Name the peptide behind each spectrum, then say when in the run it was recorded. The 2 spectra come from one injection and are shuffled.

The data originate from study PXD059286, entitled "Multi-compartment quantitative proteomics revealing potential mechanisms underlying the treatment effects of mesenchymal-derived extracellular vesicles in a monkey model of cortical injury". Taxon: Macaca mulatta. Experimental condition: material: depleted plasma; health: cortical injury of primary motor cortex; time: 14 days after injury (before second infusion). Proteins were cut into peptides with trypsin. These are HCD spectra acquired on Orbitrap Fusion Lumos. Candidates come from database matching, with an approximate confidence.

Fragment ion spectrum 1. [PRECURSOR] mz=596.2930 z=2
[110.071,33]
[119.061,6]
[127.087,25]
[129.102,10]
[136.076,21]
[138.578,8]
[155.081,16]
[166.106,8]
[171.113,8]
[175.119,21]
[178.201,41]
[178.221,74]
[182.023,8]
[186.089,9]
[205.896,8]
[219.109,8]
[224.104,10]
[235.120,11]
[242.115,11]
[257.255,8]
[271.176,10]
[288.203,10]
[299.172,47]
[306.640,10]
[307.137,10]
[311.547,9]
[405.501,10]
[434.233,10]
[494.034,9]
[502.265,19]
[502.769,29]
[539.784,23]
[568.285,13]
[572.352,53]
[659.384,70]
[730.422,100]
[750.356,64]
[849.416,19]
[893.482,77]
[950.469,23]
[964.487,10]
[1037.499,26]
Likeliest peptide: GPSTVTC[+57.0215]INSR (prob. 99%)
Fragment annotation:
127.087  a2
155.081  b2
175.119  y1
224.104  b3-H2O
242.115  b3
750.356  y6
849.416  y7
950.469  y8
1037.499  y9
Recorded at 28.3 min

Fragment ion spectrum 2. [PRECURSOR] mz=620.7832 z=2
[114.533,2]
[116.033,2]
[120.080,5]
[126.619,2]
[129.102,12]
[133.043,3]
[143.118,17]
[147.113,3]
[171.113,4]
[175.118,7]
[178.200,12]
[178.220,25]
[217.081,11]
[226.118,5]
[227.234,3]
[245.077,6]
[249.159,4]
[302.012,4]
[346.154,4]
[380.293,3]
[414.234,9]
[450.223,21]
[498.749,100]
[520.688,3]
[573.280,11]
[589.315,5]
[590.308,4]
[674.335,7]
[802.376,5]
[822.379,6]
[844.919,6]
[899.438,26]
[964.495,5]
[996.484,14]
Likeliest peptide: DEPPQTPWDR (prob. 99%)
Fragment annotation:
175.118  y1
217.081  a2
226.118  int. PQ
245.077  b2
450.223  y7++
498.749  y8++
573.280  y4
674.335  y5
802.376  y6
899.438  y7
996.484  y8
Recorded at 50.8 min